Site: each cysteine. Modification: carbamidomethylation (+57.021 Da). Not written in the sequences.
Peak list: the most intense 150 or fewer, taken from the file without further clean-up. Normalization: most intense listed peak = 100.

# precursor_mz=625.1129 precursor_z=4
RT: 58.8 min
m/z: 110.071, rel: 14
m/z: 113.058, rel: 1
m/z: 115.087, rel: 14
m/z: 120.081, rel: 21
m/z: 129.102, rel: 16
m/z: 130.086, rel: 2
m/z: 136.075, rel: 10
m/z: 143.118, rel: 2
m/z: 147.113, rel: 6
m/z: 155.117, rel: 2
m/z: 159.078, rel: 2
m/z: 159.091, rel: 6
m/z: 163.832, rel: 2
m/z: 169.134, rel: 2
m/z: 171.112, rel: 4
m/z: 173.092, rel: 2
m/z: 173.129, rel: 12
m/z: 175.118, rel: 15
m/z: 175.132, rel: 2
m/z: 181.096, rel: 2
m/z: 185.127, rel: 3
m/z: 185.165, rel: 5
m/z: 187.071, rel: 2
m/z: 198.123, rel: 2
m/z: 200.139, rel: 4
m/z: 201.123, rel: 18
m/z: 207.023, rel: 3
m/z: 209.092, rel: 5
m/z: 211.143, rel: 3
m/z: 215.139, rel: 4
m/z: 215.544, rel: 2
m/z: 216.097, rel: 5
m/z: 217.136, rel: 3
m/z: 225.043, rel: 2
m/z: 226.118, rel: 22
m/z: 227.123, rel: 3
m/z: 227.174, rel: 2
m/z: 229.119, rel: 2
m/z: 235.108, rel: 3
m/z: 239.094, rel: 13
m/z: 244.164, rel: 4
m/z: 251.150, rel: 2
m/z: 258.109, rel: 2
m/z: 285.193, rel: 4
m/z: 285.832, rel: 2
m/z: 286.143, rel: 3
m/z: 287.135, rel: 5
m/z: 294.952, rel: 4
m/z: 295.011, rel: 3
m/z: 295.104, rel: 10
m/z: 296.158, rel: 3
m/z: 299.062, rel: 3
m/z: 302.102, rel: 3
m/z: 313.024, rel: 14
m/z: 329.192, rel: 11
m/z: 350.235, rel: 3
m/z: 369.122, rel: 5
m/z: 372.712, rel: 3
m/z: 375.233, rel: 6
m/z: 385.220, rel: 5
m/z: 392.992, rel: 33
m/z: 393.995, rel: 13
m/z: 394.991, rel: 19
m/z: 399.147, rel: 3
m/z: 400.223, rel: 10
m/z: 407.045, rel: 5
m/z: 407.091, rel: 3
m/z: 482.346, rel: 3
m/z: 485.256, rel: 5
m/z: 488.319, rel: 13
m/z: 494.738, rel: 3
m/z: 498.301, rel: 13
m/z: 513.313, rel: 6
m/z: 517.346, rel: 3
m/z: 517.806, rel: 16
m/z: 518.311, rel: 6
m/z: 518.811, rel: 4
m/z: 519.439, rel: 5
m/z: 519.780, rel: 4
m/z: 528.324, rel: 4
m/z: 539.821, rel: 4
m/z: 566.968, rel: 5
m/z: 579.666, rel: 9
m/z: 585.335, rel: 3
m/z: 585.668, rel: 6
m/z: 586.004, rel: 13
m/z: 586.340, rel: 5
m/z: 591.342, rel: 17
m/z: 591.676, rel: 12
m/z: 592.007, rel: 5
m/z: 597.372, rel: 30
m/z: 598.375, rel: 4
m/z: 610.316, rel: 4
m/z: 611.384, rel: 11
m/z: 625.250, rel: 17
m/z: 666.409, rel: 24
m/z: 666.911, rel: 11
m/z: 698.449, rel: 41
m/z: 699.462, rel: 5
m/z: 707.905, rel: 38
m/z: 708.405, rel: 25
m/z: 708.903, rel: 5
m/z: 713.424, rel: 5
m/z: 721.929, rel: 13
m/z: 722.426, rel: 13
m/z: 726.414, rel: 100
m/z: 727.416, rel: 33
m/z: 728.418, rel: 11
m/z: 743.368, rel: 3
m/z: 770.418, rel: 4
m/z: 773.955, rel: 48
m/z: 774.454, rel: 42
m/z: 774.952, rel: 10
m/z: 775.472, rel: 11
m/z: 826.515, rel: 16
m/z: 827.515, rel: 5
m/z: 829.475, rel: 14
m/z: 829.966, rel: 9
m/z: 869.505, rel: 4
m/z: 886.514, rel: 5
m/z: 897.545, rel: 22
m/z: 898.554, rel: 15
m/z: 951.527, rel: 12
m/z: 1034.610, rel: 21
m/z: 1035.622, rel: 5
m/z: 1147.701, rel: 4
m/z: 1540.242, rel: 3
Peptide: [+42.0106]-TLKLVEPQSQALLHAQPIISIR
Confidence: 0.90
Modifications: acetylation on the N-terminus
Theoretical neutral mass: 2496.4428 Da
Precursor error: -8.1 ppm
Backbone bonds with an ion: 11 of 21
From protein: Amyloid beta precursor protein binding family B member 1 (APBB1, O00213)
Position in protein: 430-451
Species: Homo sapiens
Order not shown by the fragments: T1-E6, P7-Q8, S9-Q10, A11-L12, P17-I18, S20-I21
Ions assigned:
175.118  y(1)
375.233  y(3)
488.319  y(4)
698.449  y(6)
826.515  y(7)
897.545  y(8)
1034.610  y(9)
517.806  y(9)(2+)
1147.701  y(10)
666.409  y(12)(2+)
773.955  y(14)(2+)
886.514  y(16)(2+)
591.342  y(16)(3+)
721.929  y(13)-NH3(2+)
829.475  y(15)-NH3(2+)
287.135  internal-SQA
110.071  imm. H
518.311  y(9)(2+) 13C
518.811  y(9)(2+) 13C2
591.676  y(16)(3+) 13C
592.007  y(16)(3+) 13C2
666.911  y(12)(2+) 13C
722.426  y(13)-NH3(2+) 13C
774.454  y(14)(2+) 13C
774.952  y(14)(2+) 13C2
827.515  y(7) 13C
898.554  y(8) 13C
1035.622  y(9) 13C

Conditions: The sample was sourced from Homo sapiens. Fragmentation type: HCD.